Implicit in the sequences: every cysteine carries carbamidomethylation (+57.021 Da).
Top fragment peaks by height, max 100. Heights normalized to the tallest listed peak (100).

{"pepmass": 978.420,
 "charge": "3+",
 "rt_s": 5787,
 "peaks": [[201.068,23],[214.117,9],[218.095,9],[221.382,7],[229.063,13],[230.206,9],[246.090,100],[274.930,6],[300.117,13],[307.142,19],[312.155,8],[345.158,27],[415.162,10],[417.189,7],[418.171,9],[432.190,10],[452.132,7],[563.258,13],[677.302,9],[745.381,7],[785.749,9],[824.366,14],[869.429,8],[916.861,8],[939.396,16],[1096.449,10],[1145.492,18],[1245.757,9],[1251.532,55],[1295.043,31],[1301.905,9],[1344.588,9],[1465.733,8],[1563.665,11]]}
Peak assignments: 214.117 internal-NV; 218.095 a2+; 229.063 b2-NH3+; 246.090 b2+; 300.117 internal-SPD; 307.142 y2+; 312.155 internal-PDV; 345.158 b3+; 415.162 b4-NH3+; 417.189 y3-H2O+; 418.171 y3-NH3+; 432.190 b4+; 563.258 y5+; 677.302 y6+; 824.366 y7+; 939.396 y8+; 1145.492 y19++; 1251.532 y21++; 1295.043 y22++; 1344.588 y23++
Suggested sequence: MNVSPDVNYEELARCTDDFNGAQCK
Conf.: very likely
PTMs: only the fixed ones; Calculated monoisotopic mass: 2932.2426 Da; Explained intensity: 75%; Cleavages seen: 9 of 24; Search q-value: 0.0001; Taxon: Sparus aurata; Precursor neutral mass: 2932.238 Da; Stretches of unproven order: M1-N2, P5-D6, V7-D17, G21-Q23, C24-K25

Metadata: The sample material stems from Sparus aurata. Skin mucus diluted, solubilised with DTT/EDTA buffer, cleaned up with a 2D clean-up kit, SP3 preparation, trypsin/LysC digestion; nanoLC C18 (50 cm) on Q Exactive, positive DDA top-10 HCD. Sample conditions: material: skin mucus; treatment: hypoxia. Digestion: trypsin. For these measurements the instrument was Q Exactive.